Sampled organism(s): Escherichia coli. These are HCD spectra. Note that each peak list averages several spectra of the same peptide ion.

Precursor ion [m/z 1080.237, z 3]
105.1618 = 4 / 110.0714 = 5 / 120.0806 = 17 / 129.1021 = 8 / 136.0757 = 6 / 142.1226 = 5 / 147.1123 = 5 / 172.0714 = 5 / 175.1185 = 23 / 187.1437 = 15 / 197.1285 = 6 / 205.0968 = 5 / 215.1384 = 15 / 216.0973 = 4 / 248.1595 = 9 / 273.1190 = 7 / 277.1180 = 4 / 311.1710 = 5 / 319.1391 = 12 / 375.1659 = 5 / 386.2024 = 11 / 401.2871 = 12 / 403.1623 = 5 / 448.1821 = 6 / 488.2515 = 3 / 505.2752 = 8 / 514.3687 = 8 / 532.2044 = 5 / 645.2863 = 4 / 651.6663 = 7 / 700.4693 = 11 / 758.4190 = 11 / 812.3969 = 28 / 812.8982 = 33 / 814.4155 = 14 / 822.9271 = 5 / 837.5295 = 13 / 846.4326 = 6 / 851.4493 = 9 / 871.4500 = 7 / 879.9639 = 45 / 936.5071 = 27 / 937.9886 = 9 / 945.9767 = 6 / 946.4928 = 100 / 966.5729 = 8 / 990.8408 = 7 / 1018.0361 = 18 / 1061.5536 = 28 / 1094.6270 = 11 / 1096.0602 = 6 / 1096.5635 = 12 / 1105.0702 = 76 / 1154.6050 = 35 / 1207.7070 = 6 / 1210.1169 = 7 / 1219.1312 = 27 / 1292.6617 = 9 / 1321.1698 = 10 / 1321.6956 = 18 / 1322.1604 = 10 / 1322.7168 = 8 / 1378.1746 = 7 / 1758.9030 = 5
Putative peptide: VRLTNGFEVTSYIGGEGHNLQEHSVILIR
Confidence: 0.99
Molecular formula: C143H228N42O44
Calculated monoisotopic mass: 3237.6895 Da
Intensity explained: 36%
Protein: Small ribosomal subunit protein uS12 (rpsL, P0A7S3)
Protein's organism: Escherichia coli
Order not fixed by the main ion series: V1-T10, G15-E16, G17-N19, S24-V25
Peak annotations:
110.0714 imm H
120.0806 b2-NH3++
136.0757 imm Y
175.1185 y1
273.1190 internal-TNG
319.1391 internal-NGF
386.2024 internal-LTNG
401.2871 y3
448.1821 internal-NGFE
514.3687 y4
700.4693 y6
758.4190 y13++
837.5295 y7
851.4493 y15++
871.4500 y16-NH3++
879.9639 y16++
936.5071 y17++
966.5729 y8
1018.0361 y18++
1061.5536 y19++
1094.6270 y9
1207.7070 y10
1758.9030 y16